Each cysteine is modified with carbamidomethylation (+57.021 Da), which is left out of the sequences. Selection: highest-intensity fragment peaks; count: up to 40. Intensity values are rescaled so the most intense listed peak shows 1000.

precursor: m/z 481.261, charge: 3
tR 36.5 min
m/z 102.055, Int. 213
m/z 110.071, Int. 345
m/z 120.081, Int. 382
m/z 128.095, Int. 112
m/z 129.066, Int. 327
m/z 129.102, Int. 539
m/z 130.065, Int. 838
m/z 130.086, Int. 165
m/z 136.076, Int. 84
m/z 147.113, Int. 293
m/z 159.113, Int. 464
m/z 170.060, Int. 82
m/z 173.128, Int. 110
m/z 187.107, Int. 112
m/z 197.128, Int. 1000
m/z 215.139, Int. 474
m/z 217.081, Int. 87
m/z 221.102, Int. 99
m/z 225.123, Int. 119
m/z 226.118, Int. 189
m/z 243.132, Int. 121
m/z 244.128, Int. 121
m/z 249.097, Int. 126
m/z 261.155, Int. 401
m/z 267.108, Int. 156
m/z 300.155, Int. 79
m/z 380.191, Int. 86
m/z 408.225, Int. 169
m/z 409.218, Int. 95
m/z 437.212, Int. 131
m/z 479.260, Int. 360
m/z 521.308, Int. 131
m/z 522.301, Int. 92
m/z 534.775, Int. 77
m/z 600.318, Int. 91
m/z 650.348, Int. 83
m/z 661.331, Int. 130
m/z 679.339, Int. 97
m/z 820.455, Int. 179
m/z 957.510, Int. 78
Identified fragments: y1 +K (147.113), y2 +N (261.155), y3 +F (408.225), y4 +L (521.308), y5 +E (650.348), y7 +GI (820.455), y8 +H (957.510), y8^2 (479.260), y10^2 +IE (600.318), b2 +EI (243.132), b6 (679.339), y1-18 (129.102), y1-17 (130.086), y2-17 (244.128), y9-18^2 (534.775), b2-18 (225.123), b6-18 (661.331), a1 (102.055), a2 (215.139), int. EH-18 (249.097), int. EH (267.108), int. GIE (300.155), int. IEH (380.191), int. IEHG (437.212), immonium H (110.071), immonium F (120.081)
Best candidate: EIIEHGIELFNK
Certainty: 99%
Modified residues: none; Explained intensity: 58%; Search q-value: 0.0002; Protein match: Brefeldin A-inhibited guanine nucleotide-exchange protein 2 (ARFGEF2, Q9Y6D5); Location: 645-656; Species: Homo sapiens

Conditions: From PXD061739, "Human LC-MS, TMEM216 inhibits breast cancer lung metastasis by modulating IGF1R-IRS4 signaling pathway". Origin (species): Homo sapiens. Recorded for this sample: strain: 293FT; material: cells; genotype: Flag-TMEM216 expression; treatment: Flag pull-down, bait TMEM216; extract: anti-Flag affinity eluate, SDS-PAGE gel band. Digested with trypsin. MS/MS on Q Exactive, fragmentation by HCD.